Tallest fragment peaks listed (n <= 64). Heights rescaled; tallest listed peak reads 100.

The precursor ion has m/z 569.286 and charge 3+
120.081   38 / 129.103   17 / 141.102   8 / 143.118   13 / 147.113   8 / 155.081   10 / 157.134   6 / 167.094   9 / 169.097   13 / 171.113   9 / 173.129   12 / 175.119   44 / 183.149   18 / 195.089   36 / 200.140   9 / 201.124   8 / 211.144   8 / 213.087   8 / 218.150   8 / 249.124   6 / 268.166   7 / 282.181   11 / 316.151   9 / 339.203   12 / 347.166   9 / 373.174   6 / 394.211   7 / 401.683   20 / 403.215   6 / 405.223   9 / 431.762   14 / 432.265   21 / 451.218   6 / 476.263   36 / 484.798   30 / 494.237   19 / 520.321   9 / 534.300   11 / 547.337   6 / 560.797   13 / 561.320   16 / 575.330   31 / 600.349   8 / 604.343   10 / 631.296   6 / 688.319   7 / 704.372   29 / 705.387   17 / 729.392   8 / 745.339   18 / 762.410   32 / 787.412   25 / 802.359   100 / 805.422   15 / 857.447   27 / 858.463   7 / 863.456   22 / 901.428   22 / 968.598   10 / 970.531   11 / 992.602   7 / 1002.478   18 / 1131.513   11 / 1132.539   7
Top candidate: HGPIAVETVGGGHFGDR - firm, 99%
Calculated mass: 1704.8332 Da; Matched intensity: 62%; Backbone bonds with an ion: 13 of 16; Protein: RNA 2',3'-cyclic phosphodiesterase (FRAAL0119, Q0RUE1); Location: 64-80; Order not fixed by the main ion series: H1-G2, P3-I4, G15-D16
Peak labels: y8 802.36, y1 175.12, imm(F) 120.08, b5 476.26, b2 195.09, b6 575.33, b7 704.37, b8-H2O 787.41, y9 901.43, y8^2+ 401.68, y4 494.24, y10 1002.48, int. PI-CO 183.15, y7 745.34, b8 805.42, int. AV-CO 143.12, int. TV-CO 173.13, y11 1131.51, int. GP 155.08, y3 347.17, y5^2+ 316.15, int. AV 171.11, a2 167.09, b4 405.22, int. PI 211.14, int. TV 201.12, int. GPI 268.17, y6 688.32, b8-H2O^2+ 394.21, y7^2+ 373.17, y5 631.30, b8^2+ 403.22, y9^2+ 451.22, a6 547.34
Further peaks fit a co-eluting peptide: APLGAEAAPSVR/2 at m/z 569.81, with b2 169.10, b3 282.18, b4 339.20, y6 600.35, y7 729.39, y9 857.45, y10 970.53

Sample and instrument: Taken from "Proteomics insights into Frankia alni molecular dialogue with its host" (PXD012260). Sample from Frankia alni ACN14a. Recorded for this sample: strain: ACN14a. Proteolysis: trypsin. The measurements were made on Q Exactive.